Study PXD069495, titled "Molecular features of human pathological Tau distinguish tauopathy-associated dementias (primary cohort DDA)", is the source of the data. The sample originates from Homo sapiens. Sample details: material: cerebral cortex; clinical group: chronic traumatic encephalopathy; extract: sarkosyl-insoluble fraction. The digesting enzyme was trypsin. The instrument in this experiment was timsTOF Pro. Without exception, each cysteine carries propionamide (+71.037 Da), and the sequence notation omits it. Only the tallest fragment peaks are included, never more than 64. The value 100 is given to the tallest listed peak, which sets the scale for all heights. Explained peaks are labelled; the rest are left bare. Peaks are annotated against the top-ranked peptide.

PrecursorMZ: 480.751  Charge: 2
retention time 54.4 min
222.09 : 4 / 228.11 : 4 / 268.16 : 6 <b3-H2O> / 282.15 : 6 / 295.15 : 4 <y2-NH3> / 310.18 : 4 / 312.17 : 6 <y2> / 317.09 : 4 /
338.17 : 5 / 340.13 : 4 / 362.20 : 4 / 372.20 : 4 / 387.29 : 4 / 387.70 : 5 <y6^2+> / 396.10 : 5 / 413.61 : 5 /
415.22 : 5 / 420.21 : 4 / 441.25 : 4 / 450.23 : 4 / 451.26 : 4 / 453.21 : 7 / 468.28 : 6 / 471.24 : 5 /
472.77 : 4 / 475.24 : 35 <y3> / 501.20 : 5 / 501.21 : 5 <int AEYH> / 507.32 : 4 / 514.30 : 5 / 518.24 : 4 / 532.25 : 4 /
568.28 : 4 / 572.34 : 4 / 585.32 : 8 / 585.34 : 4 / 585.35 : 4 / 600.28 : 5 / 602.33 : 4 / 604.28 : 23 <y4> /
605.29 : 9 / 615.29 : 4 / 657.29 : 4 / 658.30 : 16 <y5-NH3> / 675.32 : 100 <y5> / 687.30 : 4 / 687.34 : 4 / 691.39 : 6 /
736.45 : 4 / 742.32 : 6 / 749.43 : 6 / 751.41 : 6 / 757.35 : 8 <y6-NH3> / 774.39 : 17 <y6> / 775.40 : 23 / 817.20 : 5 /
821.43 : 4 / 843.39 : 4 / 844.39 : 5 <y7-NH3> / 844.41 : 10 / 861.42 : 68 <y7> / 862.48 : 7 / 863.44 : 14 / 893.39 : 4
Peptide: VSVAEYHR
Confidence in the match: 99%
Mods: none | Intensity explained: 53% | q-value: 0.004 | Observed mass: 959.487 Da | Peptide ends: one end was not made by the enzyme | Stretches of unproven order: H7-R8